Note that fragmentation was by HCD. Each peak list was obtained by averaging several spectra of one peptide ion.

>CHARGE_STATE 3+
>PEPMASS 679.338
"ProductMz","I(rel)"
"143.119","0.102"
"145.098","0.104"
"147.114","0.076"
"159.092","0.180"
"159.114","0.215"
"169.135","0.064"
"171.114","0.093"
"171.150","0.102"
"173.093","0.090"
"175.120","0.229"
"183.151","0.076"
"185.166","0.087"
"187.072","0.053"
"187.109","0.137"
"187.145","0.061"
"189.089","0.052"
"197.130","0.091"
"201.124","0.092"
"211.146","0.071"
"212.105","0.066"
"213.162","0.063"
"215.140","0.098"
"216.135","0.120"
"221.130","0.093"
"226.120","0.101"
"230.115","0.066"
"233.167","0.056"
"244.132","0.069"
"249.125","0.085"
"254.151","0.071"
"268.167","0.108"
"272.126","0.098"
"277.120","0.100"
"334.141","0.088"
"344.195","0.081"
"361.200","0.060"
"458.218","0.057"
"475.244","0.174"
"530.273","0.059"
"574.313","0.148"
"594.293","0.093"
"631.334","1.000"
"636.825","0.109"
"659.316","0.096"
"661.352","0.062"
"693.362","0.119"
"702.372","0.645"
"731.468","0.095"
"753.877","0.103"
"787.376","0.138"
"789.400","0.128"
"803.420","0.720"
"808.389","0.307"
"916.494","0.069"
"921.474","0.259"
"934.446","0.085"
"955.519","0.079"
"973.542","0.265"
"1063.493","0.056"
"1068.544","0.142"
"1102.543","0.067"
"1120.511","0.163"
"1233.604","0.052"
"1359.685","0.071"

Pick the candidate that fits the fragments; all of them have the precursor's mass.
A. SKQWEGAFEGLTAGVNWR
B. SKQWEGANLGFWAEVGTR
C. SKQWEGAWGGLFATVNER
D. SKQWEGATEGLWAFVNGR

Choose A, SKQWEGAFEGLTAGVNWR.

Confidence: confident, 99%
Interpreted peaks: 175.120 [y1], 361.200 [y2], 475.244 [y3], 574.313 [y4], 631.334 [y5], 702.372 [y6], 803.420 [y7], 753.877 [y14²⁺], 216.135 [b2], 344.195 [b3], 530.273 [b4], 659.316 [b5], 787.376 [b7], 934.446 [b8], 1063.493 [b9], 1120.511 [b10], 1233.604 [b11], 458.218 [y3-NH3], 955.519 [y9-H2O], 1359.685 [y13-H2O], 143.119 [internal GL-CO], 145.098 [internal TA-CO], 171.114 [internal GL], 173.093 [internal TA], 187.072 [internal EG], 187.145 [internal LT-CO], 197.130 [internal LT-H2O], 212.105 [internal TAG-H2O], 215.140 [internal LT], 230.115 [internal TAG], 249.125 [internal FE-CO], 277.120 [internal FE], 334.141 [internal FEG], 159.092 [imm(W)]